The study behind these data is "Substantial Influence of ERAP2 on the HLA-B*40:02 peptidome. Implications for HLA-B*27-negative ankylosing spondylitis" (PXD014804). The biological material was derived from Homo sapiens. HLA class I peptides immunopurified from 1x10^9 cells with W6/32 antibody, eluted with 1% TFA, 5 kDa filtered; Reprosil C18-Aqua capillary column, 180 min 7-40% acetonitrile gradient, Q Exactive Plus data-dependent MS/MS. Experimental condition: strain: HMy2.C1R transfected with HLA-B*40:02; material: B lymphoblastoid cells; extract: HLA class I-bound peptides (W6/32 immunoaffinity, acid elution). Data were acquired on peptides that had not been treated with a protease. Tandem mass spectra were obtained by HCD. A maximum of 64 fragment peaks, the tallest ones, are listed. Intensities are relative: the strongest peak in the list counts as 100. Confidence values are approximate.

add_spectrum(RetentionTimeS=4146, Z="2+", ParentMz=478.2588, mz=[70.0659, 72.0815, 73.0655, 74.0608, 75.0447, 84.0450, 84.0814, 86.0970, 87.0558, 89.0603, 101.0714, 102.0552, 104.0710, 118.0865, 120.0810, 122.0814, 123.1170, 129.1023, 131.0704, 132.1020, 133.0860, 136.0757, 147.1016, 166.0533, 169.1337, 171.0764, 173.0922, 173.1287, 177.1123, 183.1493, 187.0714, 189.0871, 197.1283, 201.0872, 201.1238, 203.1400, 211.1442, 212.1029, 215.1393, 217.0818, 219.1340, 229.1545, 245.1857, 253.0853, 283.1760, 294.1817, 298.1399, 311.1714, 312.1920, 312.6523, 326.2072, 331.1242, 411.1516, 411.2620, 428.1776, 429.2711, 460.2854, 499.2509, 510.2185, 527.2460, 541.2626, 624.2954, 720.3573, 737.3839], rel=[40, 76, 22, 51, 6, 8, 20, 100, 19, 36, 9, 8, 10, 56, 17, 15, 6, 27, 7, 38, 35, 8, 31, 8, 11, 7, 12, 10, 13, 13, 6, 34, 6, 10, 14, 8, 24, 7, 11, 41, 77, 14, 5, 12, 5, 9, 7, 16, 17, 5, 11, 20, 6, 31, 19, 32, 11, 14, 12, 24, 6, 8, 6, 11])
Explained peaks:
- y1+, 118.09
- y2+, 219.13
- y4+, 429.27
- b2+, 217.08
- b3+, 331.12
- b4+, 428.18
- b5+, 527.25
- b6+, 624.30
- b7+, 737.38
- y2-H2O+, 201.12
- y4-H2O+, 411.26
- b4-NH3+, 411.15
- b5-NH3+, 510.22
- b7-NH3+, 720.36
- a2+, 189.09
- a5+, 499.25
- int PV-CO, 169.13
- int PL-CO, 183.15
- int PV, 197.13
- int PL, 211.14
- int NP, 212.10
- int LT, 215.14
- int PVP, 294.18
- int NPV, 311.17
- int PLT, 312.19
- imm(P), 70.07
- imm(V), 72.08
- imm(T), 74.06
- imm(E-H2O), 84.05
- imm(L/I), 86.10
- imm(N), 87.06
- imm(E), 102.06
Interpretation: SENPVPLTV - 99%
Modified residues: none; Precursor mass error: +0.9 ppm; Protein: Leucine-rich repeat-containing protein 47 (LRRC47, Q8N1G4); Position in protein: 315-323; Taxon: Homo sapiens; Neutral mass: 954.503 Da